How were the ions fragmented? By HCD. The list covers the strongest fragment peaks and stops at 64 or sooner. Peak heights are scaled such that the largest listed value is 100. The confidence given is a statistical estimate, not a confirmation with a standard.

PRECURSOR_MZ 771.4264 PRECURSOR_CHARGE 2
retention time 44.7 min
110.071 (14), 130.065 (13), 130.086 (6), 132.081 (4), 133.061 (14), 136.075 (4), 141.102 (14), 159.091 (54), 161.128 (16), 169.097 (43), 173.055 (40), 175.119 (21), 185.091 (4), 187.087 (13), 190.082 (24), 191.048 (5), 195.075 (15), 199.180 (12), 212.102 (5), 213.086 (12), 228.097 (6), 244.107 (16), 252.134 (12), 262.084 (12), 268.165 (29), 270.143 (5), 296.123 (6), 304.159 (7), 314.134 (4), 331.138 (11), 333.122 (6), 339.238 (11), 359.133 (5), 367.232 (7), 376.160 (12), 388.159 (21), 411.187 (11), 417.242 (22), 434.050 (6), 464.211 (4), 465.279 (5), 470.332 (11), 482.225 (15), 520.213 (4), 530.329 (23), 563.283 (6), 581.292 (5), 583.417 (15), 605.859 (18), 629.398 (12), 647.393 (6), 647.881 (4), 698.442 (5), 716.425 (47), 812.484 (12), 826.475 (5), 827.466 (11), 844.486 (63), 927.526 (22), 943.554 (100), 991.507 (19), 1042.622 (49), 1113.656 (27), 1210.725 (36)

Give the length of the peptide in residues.
The peptide is 14 residues long.

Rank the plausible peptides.
ETTPAVVQSVLLER (high, 99%)

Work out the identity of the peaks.
943.554 [y(8)], 844.486 [y(7)], 1042.622 [y(9)], 716.425 [y(6)], 169.097 [internal PA], 1210.725 [y(11)], 268.165 [internal PAV], 1113.656 [y(10)], 530.329 [y(4)], 417.242 [y(3)], 175.119 [y(1)], 605.859 [y(11)++], 482.225 [b(5)-H2O], 141.102 [internal PA-CO], 252.134 [internal TPA-H2O], 213.086 [b(2)-H2O], 629.398 [y(5)], 411.187 [b(4)-H2O], 827.466 [y(7)-NH3], 304.159 [y(2)], 367.232 [internal PAVV], 581.292 [b(6)-H2O], 270.143 [internal TPA], 826.475 [y(7)-H2O], 314.134 [b(3)-H2O]